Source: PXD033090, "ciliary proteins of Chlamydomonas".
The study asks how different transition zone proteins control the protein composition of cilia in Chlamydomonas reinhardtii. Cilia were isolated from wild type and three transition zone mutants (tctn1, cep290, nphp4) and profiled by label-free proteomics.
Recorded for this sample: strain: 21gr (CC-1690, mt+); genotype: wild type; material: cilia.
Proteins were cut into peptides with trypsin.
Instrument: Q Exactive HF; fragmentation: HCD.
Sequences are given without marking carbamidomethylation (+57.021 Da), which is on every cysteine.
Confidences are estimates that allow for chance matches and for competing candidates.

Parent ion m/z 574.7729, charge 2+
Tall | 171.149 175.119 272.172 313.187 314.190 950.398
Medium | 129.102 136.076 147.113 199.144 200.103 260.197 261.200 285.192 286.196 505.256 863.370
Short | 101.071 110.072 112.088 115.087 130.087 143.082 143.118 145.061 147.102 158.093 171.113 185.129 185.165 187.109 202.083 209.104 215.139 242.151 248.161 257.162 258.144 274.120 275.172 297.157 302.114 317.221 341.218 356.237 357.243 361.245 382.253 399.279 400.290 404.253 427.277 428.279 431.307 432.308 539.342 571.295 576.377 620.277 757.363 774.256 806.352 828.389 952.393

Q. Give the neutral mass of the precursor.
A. Using (m/z − 1.00728) × 2, the mass is 1147.531 Da.

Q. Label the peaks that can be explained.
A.
ion	m/z
y(1)	175.12
y(4)	505.26
y(5)	620.28
y(7)	806.35
y(8)	863.37
y(9)	950.40
b(2)	199.14
y(1)-NH3	158.09
y(2)-NH3	257.16
a(2)	171.15
internal-SGG	202.08
imm R-NH3	112.09

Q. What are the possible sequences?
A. VVSGGEDCAVR
Conf.: 99%

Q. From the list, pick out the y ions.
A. y1, y4, y5, y7, y8 and y9.

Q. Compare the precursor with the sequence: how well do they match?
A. The mass error is +1.8 ppm, as the calculated m/z is 574.7719.

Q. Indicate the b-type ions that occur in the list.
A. b2.

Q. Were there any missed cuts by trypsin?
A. Zero.